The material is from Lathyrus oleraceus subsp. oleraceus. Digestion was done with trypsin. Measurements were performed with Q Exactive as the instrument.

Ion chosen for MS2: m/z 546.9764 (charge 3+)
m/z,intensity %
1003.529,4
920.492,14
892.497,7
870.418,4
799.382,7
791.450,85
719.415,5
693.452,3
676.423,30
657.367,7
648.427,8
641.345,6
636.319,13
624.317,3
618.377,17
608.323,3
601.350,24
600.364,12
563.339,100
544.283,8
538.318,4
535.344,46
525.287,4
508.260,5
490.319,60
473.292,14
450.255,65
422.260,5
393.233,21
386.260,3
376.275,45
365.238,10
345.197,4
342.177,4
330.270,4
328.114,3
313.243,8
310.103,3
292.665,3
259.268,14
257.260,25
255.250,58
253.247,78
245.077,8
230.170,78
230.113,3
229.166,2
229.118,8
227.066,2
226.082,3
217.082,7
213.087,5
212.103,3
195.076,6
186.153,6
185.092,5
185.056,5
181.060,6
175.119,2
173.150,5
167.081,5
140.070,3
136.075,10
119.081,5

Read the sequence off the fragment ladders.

The precursor sits at m/z 546.9764 with charge 3+, so the neutral mass is 1637.907 Da.

y series from the C-terminal end, starting value H2O + H+ (19.018):
y1 376.275: +357.257 = K(+229.16)
y2 490.319: +114.044 = N
y3 618.377: +128.058 = Q
Step from the last y ion to MH+: 1020.54 = a gap that this step does not resolve

Series: b; read from: N-terminus; start: a proton (1.007):
b1 393.233: +392.226 = Y with the terminal +229.16
b2 450.255: +57.022 = G
b3 563.339: +113.084 = L/I
b4 676.423: +113.084 = L/I
b5 791.450: +115.027 = D
b6 920.492: +129.042 = E

Across the two ladders, b 920.492 to the complement of y 618.377: 101.05 = T

Record: peptide [+229.1629]-YGLLDETQNK[+229.1629], matched; mass 1637.903 Da, calculated. Note that the steps do not separate L from I.

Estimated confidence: 0.99
Assigned peaks:
- imm Y, 136.075
- int TQ-H2O, 212.103
- int DE-CO, 217.082
- int DE-H2O, 227.066
- int LD, 229.118
- int TQ, 230.113
- intact tag, 230.170
- int DE, 245.077
- a1+, 365.238
- y1+, 376.275
- b1+, 393.233
- a2+, 422.260
- b2+, 450.255
- y2-NH3+, 473.292
- y2+, 490.319
- a3+, 535.344
- b3+, 563.339
- y3-H2O+, 600.364
- y3-NH3+, 601.350
- y3+, 618.377
- a4+, 648.427
- b4+, 676.423
- b5+, 791.450
- a6+, 892.497
- b6+, 920.492
- b7-H2O+, 1003.529